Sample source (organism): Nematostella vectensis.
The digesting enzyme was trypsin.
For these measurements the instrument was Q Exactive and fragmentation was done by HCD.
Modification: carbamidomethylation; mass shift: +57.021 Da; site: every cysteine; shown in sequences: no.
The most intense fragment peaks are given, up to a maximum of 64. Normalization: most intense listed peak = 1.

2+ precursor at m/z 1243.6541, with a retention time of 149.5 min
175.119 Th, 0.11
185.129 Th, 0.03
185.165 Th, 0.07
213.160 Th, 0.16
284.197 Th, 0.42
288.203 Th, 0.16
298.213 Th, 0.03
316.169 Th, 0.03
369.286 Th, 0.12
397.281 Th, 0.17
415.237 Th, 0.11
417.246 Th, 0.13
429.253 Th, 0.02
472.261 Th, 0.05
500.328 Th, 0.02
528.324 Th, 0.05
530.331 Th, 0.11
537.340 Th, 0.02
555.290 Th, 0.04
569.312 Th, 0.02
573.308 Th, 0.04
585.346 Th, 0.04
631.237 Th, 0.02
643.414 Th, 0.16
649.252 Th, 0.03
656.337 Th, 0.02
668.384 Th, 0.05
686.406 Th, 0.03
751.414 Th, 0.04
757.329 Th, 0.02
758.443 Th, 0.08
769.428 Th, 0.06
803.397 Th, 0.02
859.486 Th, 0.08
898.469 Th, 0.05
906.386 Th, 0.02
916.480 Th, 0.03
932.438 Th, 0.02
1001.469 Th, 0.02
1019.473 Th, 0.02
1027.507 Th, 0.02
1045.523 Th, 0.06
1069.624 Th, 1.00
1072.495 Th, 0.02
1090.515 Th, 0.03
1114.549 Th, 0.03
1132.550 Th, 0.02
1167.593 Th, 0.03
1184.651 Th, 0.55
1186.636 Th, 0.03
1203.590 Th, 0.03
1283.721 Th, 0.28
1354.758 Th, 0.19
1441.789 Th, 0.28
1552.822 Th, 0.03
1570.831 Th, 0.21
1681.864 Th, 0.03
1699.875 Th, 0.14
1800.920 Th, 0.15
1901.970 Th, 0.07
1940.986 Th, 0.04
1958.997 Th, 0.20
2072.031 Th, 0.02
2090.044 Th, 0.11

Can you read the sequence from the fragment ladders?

Neutral mass 2485.294 Da (precursor m/z 1243.6541, 2+).

Reading from the C-terminal end, the y series starts at water plus a proton (19.018):
y1 175.119: +156.101 = R
y2 288.203: +113.084 = L/I
y3 417.246: +129.043 = E
y4 530.331: +113.085 = L/I
y5 643.414: +113.083 = L/I
y6 758.443: +115.029 = D
y7 859.486: +101.043 = T
y9 1069.624: +210.138 = a gap that fits L/I + P (order open)
y10 1184.651: +115.027 = D
y11 1283.721: +99.070 = V
y12 1354.758: +71.037 = A
y13 1441.789: +87.031 = S
y14 1570.831: +129.042 = E
y15 1699.875: +129.044 = E
y16 1800.920: +101.045 = T
y17 1901.970: +101.050 = T
y18 1958.997: +57.027 = G
y19 2090.044: +131.047 = M
Taking the last y ion from MH+ leaves 396.26 = a stretch of undetermined residues

Starting from a proton (1.007), the b series reads from the N-terminus:
b2 213.160: +212.153 = a gap that fits L/I + V (order open)
b3 284.197: +71.037 = A
b4 397.281: +113.084 = L/I
b5 528.324: +131.043 = M
b6 585.346: +57.022 = G
b ion 916.480: +331.134 = a stretch of undetermined residues
b ion 1045.523: +129.043 = E
b ion 1132.550: +87.027 = S
b ion 1203.590: +71.040 = A

The steps fix [212.153]ALMGTTEESAVD[210.138]TDLLELR, where a mass stands for residues that they leave open. Read L as L or I.

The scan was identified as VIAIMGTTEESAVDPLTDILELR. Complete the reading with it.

212.153 = VI (calculated 212.152)
210.138 = PL (calculated 210.137)
The peptide's calculated mass is 2485.299 Da.

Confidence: 99%
Fragment ions:
1069.624 → y9
1184.651 → y10
284.197 → b3
1283.721 → y11
1441.789 → y13
1570.831 → y14
1958.997 → y18
1354.758 → y12
397.281 → b4
213.160 → b2
643.414 → y5
288.203 → y2
1800.920 → y16
1699.875 → y15
417.246 → y3
369.286 → a4
2090.044 → y19
175.119 → y1
530.331 → y4
758.443 → y6
859.486 → y7
1901.970 → y17
185.165 → a2
769.428 → b8-H2O
1045.523 → b10
528.324 → b5
668.384 → b7-H2O
898.469 → b9-H2O
585.346 → b6
1940.986 → y18-H2O
1114.549 → b11-H2O
298.213 → internal IAI
185.129 → internal IA
1552.822 → y14-H2O
316.169 → internal AIM
1681.864 → y15-H2O
916.480 → b9
1203.590 → b12
429.253 → internal IAIM
1027.507 → b10-H2O
500.328 → a5
2072.031 → y19-H2O
1132.550 → b11